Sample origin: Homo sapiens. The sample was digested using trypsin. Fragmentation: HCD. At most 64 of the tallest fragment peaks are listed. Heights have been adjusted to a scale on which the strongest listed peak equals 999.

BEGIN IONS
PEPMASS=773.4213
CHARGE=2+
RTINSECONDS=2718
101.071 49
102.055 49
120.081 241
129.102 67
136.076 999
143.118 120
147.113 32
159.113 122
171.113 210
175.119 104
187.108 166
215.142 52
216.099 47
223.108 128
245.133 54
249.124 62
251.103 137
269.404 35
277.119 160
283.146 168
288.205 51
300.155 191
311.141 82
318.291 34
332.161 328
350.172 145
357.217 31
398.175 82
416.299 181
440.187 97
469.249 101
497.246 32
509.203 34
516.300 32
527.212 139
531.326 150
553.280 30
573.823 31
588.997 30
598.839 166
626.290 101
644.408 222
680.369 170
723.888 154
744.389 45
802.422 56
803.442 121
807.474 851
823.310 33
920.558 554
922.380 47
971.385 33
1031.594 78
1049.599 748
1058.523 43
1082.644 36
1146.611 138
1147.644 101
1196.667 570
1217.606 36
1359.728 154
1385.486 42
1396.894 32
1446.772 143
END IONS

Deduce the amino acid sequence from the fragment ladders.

The precursor ion (m/z 773.4213, charge 2+) has a neutral mass of 1544.828 Da.

Stepping through the y ions from the C-terminus, beginning from water plus a proton (19.018):
y1 175.119: +156.101 = R
y2 288.205: +113.086 = L/I
y3 416.299: +128.094 = K
y4 531.326: +115.027 = D
y5 644.408: +113.082 = L/I
y6 807.474: +163.066 = Y
y7 920.558: +113.084 = L/I
y8 1049.599: +129.041 = E
y9 1196.667: +147.068 = F
y10 1359.728: +163.061 = Y
y11 1446.772: +87.044 = S
Remainder from the last y ion to MH+: 99.06 = V

Stepping through the b ions from the N-terminus, beginning from a proton (1.007):
b2 187.108: +186.101 = a gap, perhaps S + V
b3 350.172: +163.064 = Y
b4 497.246: +147.074 = F
b5 626.290: +129.044 = E

It matches VSYFEIYLDKIR, which is 1544.824 Da by calculation. The ladders do not distinguish L from I.

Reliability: very high
Annotation:
175.119 y1 +R
288.205 y2 +I
416.299 y3 +K
531.326 y4 +D
644.408 y5 +L
807.474 y6 +Y
920.558 y7 +I
1049.599 y8 +E
1196.667 y9 +F
598.839 y9(2+)
1359.728 y10 +Y
680.369 y10(2+)
1446.772 y11 +S
723.888 y11(2+)
187.108 b2 +VS
350.172 b3 +Y
497.246 b4 +F
626.290 b5 +E
1031.594 y8-18
516.300 y8-18(2+)
332.161 b3-18
159.113 a2
469.249 a4
223.108 internal SY-28
249.124 internal FE-28
251.103 internal SY
277.119 internal FE
283.146 internal YF-28
311.141 internal YF
357.217 internal LDK
398.175 internal SYF
527.212 internal SYFE
102.055 Imm-E
120.081 Imm-F
136.076 Imm-Y